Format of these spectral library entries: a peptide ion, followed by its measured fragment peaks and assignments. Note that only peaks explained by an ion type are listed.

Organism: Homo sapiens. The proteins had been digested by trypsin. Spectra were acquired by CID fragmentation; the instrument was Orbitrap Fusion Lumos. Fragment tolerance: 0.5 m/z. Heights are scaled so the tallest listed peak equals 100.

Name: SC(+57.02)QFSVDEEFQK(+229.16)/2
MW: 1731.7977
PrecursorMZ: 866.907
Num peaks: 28
376.2 28 b3
487.3 4 y2-NH3
495.2 4 a4
504.4 23 y2
523.2 12 b4
610.3 7 b5
651.4 37 y3
691.4 29 b6-H2O
692.2 4 b6-H2O isotope
709.4 11 b6
734.5 10 y10-H2O^2
743.4 21 y10^2
780.5 23 y4
824.3 8 b7
858.1 22 precursor-H2O^2
909.6 20 y5
935.4 8 b8-H2O
953.4 6 b8
1006.6 4 y6-H2O
1024.6 100 y6
1064.5 9 b9-H2O
1082.5 12 b9
1123.7 31 y7
1210.7 49 y8
1229.6 10 b10
1339.6 9 b11-H2O
1357.7 45 y9
1485.7 5 y10
Match probability: 0.99